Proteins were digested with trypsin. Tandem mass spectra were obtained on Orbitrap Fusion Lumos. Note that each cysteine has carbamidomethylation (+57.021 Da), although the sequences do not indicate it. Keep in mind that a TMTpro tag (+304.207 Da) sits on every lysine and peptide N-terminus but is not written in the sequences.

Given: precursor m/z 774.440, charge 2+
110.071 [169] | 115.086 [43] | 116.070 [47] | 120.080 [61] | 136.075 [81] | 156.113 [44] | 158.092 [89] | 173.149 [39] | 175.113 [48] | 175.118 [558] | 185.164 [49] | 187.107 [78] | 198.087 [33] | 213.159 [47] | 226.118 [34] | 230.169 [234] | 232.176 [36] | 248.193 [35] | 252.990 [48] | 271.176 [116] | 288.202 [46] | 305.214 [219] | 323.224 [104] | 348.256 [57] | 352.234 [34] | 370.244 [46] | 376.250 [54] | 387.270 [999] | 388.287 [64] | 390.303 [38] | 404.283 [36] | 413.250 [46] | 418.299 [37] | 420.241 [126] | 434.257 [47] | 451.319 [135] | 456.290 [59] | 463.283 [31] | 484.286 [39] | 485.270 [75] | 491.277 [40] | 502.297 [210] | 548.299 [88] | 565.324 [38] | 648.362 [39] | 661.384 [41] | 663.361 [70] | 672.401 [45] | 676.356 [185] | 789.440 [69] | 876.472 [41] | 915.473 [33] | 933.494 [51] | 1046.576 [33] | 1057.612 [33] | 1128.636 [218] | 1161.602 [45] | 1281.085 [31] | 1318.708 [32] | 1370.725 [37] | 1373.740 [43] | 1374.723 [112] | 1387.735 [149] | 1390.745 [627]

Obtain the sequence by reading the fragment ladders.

With m/z 774.440 and charge 2+, the precursor has a neutral mass of 1546.865 Da.

From the C-terminus, the y series, with water plus one proton (19.018) as its origin:
y1 175.118: +156.100 = R
y2 288.202: +113.084 = L/I
y3 387.270: +99.068 = V
y4 502.297: +115.027 = a mass that would fit D
y6 672.401: +170.104 = a mass that would fit A + V, or G + L/I
y? 1128.636: +456.235 = an unresolved gap
How far from the last y ion to MH+? 419.24 = D with the terminal +304.21

For the b series, read from the N-terminus and start from a proton (1.007):
b1 420.241: +419.234 = D with the terminal +304.21
b2 491.277: +71.036 = A
b3 548.299: +57.022 = G
b4 676.356: +128.057 = Q
b5 789.440: +113.084 = L/I
b6 876.472: +87.032 = S
b7 933.494: +57.022 = G
b8 1046.576: +113.082 = L/I
b9 1161.602: +115.026 = a mass that would fit D
Step from the final b ion to the whole peptide (MH+ - H2O): 368.26 = an unresolved gap

Sequence with mass gaps: DAGQLSGL<gap 115.026>VLR. I and L are not distinguished.

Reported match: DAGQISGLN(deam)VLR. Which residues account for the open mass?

115.026 Da is N(deam), whose residues add up to 115.027.
The peptide's calculated mass is 1546.864 Da.

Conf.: secure
Peak assignments:
* 175.118 = y1 +R
* 288.202 = y2 +L
* 387.270 = y3 +V
* 502.297 = y4 +N(deam)
* 672.401 = y6 +GL
* 1128.636 = y11
* 420.241 = b1 +D
* 491.277 = b2 +A
* 548.299 = b3 +G
* 676.356 = b4 +Q
* 789.440 = b5 +I
* 876.472 = b6 +S
* 933.494 = b7 +G
* 1046.576 = b8 +L
* 1161.602 = b9 +N(deam)
* 158.092 = y1-NH3
* 271.176 = y2-NH3
* 370.244 = y3-NH3
* 484.286 = y4-H2O
* 485.270 = y4-NH3
* 463.283 = a2
* 648.362 = a4
* 185.164 = internal-VL-CO
* 213.159 = internal-VL
* 305.214 = whole tag